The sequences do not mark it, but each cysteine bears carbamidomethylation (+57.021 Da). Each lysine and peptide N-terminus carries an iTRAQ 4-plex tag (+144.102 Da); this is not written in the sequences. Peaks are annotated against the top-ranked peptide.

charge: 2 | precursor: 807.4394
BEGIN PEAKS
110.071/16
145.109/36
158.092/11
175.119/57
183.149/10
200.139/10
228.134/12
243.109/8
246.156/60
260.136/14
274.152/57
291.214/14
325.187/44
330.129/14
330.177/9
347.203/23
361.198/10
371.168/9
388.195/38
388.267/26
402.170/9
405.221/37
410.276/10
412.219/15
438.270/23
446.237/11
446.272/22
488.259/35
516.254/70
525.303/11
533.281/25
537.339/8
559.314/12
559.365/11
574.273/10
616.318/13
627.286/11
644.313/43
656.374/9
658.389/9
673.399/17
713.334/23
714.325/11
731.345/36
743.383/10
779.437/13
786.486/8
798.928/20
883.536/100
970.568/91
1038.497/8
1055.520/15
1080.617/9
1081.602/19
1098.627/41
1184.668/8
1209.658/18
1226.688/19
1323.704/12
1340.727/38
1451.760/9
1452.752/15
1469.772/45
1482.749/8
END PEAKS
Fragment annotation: 175.12 [y1], 246.16 [y2], 347.20 [y3], 446.27 [y4], 673.40 [y6], 786.49 [y7], 883.54 [y8], 970.57 [y9], 1098.63 [y10], 1226.69 [y11], 1340.73 [y12], 274.15 [b1], 388.20 [b2], 516.25 [b3], 644.31 [b4], 731.35 [b5], 1055.52 [b8], 158.09 [y1-NH3], 330.18 [y3-NH3], 656.37 [y6-NH3], 1080.62 [y10-H2O], 1081.60 [y10-NH3], 1209.66 [y11-NH3], 1323.70 [y12-NH3], 371.17 [b2-NH3], 627.29 [b4-NH3], 713.33 [b5-H2O], 1038.50 [b8-NH3], 488.26 [a3], 616.32 [a4], 798.93 [precursor-NH3²⁺], 200.14 [internal IN-CO], 228.13 [internal IN], 243.11 [internal NQ], 325.19 [internal PIN], 412.22 [internal SPIN], 438.27 [internal PINI], 537.34 [internal PINIV], 145.11 [whole tag]
Putative IDs:
1. ENQQSPINIVTAR (99%)
Modified residues: only the fixed ones; Molecular formula: C65[13C]3H116N21[15N]O23; Precursor mass error: -0.8 ppm; Bonds covered: 12 of 12; Measured neutral mass: 1612.864 Da; Residues whose order the peaks leave open: none

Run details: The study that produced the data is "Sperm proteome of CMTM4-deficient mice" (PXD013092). Sample origin: Mus musculus. Conditions of this sample: material: sperm; itraq mix: Cmtm4 knockout and wild type. Cleavage enzyme: trypsin. Mass spectrometer used: Q Exactive.